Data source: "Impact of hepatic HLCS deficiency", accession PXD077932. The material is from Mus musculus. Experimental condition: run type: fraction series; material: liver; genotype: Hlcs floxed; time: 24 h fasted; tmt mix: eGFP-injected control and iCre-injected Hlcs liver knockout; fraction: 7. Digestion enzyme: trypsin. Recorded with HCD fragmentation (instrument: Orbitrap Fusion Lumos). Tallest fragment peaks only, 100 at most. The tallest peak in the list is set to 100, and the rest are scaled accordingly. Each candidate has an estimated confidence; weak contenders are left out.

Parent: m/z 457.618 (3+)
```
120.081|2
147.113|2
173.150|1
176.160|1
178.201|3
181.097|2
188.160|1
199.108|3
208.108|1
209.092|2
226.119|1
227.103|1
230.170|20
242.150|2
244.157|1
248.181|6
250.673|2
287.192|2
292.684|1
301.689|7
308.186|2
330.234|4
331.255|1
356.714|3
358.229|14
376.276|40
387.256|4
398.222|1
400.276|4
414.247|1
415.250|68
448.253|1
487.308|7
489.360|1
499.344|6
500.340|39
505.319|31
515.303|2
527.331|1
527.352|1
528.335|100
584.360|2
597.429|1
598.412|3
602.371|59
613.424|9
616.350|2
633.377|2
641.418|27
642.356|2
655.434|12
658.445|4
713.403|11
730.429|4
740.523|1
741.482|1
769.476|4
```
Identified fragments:
mz,ion
199.11,internal PE-CO
209.09,internal PE-H2O
226.12,internal QP
227.10,internal PE
230.17,tag ion
242.15,internal LQ
244.16,y2-H2O++
292.68,y3-H2O++
301.69,y3++
330.23,a1
356.71,y4-H2O++
358.23,b1
376.28,y1
387.26,a2
398.22,b2-NH3
415.25,b2
487.31,y2-H2O
500.34,a3
505.32,y2
528.34,b3
584.36,y3-H2O
602.37,y3
613.42,a4
641.42,b4
713.40,y4-NH3
730.43,y4
741.48,a5
769.48,b5
Best match: [TMT6plex]-QGLLQPEK[TMT6plex]
Match confidence: very likely, 90%
Formula: C56[13C]8H109N13[15N]2O17; Theoretical neutral mass: 1369.8335 Da; Intensity explained: 87%